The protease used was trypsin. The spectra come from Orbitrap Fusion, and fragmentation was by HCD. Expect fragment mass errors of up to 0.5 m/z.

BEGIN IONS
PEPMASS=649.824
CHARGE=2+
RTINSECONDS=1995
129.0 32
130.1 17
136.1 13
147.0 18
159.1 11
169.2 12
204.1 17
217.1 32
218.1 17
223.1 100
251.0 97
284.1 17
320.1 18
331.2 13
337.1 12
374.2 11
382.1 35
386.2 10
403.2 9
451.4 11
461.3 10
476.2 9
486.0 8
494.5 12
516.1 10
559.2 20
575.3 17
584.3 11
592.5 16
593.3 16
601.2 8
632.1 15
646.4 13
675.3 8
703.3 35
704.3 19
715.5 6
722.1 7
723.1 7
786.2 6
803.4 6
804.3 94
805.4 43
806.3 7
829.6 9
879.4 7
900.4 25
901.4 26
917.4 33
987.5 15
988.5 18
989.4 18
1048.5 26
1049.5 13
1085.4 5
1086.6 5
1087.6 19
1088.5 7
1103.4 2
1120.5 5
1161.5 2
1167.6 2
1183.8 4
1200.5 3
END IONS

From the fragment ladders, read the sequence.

The uncharged mass of the precursor at m/z 649.824 (2+) is 1297.633 Da.

Starting from water plus a proton (19.018), the y series reads from the C-terminus:
y1 147.0: +128.0 = K/Q
y2 204.1: +57.1 = G
y4 374.2: +170.1 = possibly A + V, or G + L/I
y5 461.3: +87.1 = S
y6 575.3: +114.0 = N
y7 646.4: +71.1 = A
y8 703.3: +56.9 = G
y9 804.3: +101.0 = T
y10 917.4: +113.1 = L/I
y11 1048.5: +131.1 = M
What is left from the last y ion to MH+: 250.1 = possibly C + F, or C + M(+15.99), or H + L/I, or S + Y

b fragments, read from the N-terminus, starting with one proton (1.007):
b2 251.0: +250.0 = possibly C + F, or C + M(+15.99), or H + L/I, or S + Y
b3 382.1: +131.1 = M

Putting the steps together: <gap 250.0>MLTGANS<gap 170.1>G(K/Q). This is not a full sequence. L stands for leucine or isoleucine, which have the same mass.

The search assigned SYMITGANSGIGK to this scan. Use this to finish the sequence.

250.0 = SY (calculated 250.095)
170.1 = GI (calculated 170.106)
Calculated mass 1297.634 Da; observed 1297.633 Da.

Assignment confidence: secure
Assignments: a2 at 223.1; b2 at 251.0; y9 at 804.3; y9+i at 805.4; b3 at 382.1; y8 at 703.3; y10 at 917.4; y1-H2O at 129.0; y11 at 1048.5; y10-NH3 at 900.4; y8+i at 704.3; y1 at 147.0; y2 at 204.1; y6 at 575.3; imm(Y) at 136.1; y7 at 646.4; y11+i at 1049.5; y4 at 374.2; y5 at 461.3; y9(2+) at 403.2; y9-H2O at 786.2